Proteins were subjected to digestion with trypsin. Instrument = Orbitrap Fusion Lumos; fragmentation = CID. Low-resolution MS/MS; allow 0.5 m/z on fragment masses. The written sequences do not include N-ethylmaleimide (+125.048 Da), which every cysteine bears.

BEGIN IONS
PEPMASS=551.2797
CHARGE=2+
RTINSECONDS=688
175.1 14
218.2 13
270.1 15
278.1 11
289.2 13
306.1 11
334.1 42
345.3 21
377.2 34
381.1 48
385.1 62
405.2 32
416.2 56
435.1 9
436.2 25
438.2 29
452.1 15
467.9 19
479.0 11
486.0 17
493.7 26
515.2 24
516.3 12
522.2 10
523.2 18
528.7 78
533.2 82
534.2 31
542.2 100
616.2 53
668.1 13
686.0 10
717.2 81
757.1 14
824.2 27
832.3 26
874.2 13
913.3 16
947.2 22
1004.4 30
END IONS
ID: PGDDTTVAVAR (0.99)
Theoretical neutral mass: 1100.5462 Da | Precursor error: -1.2 ppm | Matched intensity: 49% | Bond coverage: 9 of 10 | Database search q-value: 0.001 | Measured neutral mass: 1100.545 Da | Residues whose order the peaks leave open: V9-A10
Peak identities: 175.1 -> y1, 270.1 -> b3, 345.3 -> y3, 385.1 -> b4, 416.2 -> y4, 467.9 -> b5-H2O, 486.0 -> b5, 515.2 -> y5, 542.2 -> parent-H2O²⁺, 616.2 -> y6, 668.1 -> b7-H2O, 686.0 -> b7, 717.2 -> y7, 757.1 -> b8, 832.3 -> y8, 947.2 -> y9, 1004.4 -> y10